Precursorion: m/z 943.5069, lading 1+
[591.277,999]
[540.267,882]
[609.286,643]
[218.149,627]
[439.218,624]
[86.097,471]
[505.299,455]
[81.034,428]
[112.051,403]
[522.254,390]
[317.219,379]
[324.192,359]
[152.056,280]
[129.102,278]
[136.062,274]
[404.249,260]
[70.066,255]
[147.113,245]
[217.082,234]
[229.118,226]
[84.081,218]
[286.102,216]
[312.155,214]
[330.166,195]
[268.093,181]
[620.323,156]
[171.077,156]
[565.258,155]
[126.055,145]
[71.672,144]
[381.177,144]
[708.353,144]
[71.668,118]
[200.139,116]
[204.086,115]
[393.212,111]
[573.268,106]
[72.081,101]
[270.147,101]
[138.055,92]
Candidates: {"(-17.03)-QVLDTSVAK": "99%"}
Calculated mass: 942.5022 Da | Mass error: -2.7 ppm | Bonds covered: 6 of 8 | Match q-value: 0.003 | Source protein: Retroelement silencing factor 1 (RESF1, Q9HCM1) | Residues: 382-390 | Protein's organism: Homo sapiens | Neutral mass: 942.500 Da | Stretches of unproven order: Q1-L3
Marked peaks:
b5: 540.267
b6-H2O: 609.286
y2: 218.149
b4: 439.218
L/I immonium: 86.097
y5: 505.299
b5-H2O: 522.254
y3: 317.219
b3: 324.192
y1-H2O: 129.102
y4: 404.249
y1: 147.113
internal DT: 217.082
internal LD: 229.118
K-NH3 immonium: 84.081
internal LDT-H2O: 312.155
internal LDT: 330.166
y6: 620.323
b7-H2O: 708.353
y2-H2O: 200.139
V immonium: 72.081

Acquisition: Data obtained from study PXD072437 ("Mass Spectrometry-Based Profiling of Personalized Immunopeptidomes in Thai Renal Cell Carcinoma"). Species: Homo sapiens. Keep in mind that nobody digested this sample with a protease before measuring it. The instrument in this experiment was Q Exactive HF.